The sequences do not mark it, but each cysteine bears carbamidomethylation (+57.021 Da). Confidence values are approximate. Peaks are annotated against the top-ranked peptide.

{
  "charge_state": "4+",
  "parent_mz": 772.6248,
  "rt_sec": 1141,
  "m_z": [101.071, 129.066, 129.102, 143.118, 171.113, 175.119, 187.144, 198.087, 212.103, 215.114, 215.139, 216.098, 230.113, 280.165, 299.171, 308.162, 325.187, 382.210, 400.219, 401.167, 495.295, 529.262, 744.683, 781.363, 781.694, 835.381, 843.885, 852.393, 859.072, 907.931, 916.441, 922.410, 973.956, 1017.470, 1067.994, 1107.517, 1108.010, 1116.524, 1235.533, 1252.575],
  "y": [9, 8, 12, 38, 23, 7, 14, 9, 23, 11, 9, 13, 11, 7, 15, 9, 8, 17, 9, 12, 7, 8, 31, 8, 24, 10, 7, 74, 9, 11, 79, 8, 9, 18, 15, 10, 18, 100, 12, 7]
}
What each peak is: Imm-Q 101.071, int. AG 129.066, a2 143.118, b2 171.113, y1 175.119, int. TL-28 187.144, int. SQ-18 198.087, int. QT-18 212.103, int. TL 215.139, int. SQ 216.098, int. QT 230.113, b3 299.171, b4-18 382.210, b4 400.219, int. PTSD 401.167, b5-18 495.295, int. PTSDK 529.262, y20^3 744.683, y7 835.381, y15-17^2 843.885, y15^2 852.393, y24^3 859.072, y16-17^2 907.931, y16^2 916.441, y8 922.410, y17^2 973.956, y18^2 1017.470, y19^2 1067.994, y20-18^2 1107.517, y20-17^2 1108.010, y20^2 1116.524, y11 1235.533, y23^2 1252.575
Sequences that fit:
- AVQTLAGSQPTSDKPSQRPSESTNCSPTR	very strong, 99%
Mods: only the fixed ones | Theoretical neutral mass: 3086.4687 Da | Precursor mass error: +0.4 ppm

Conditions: Experimental condition: run type: standard. Fragmentation technique: HCD. Origin: chemical peptide synthesis.